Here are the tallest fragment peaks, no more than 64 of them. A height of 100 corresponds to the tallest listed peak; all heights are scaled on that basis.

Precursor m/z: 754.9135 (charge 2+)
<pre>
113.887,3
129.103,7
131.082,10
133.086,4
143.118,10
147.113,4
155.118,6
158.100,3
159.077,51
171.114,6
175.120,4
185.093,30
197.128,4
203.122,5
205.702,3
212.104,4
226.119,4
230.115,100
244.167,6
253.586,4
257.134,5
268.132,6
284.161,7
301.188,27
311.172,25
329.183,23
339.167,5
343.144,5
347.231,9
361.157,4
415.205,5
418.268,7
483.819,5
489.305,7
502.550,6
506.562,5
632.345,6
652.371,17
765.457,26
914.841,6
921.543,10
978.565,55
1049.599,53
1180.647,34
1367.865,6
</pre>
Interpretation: SAAVMAGGVLYAATVK - almost certain, 99%
PTMs: none | Calculated mass: 1507.8069 Da | Mass error: +3.7 ppm | Explained intensity: 77% | Protein match: Semaphorin-4F (SEMA4F, O95754) | Taxon: Homo sapiens | Neutral mass: 1507.812 Da | Residues the ladder does not order: S1-A2, G8-V9, T14-V15
Matched peaks: 129.103: y1-H2O, 131.082: a2, 143.118: internal-AV-CO, 147.113: y1, 159.077: b2, 171.114: internal-AV, 212.104: b3-H2O, 230.115: b3, 301.188: a4, 311.172: b4-H2O, 329.183: b4, 347.231: y3, 418.268: y4, 489.305: y5, 652.371: y6, 765.457: y7, 921.543: y9, 978.565: y10, 1049.599: y11, 1180.647: y12

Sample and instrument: Species of origin: Homo sapiens. The enzyme used for digestion was trypsin. Frag. method: HCD.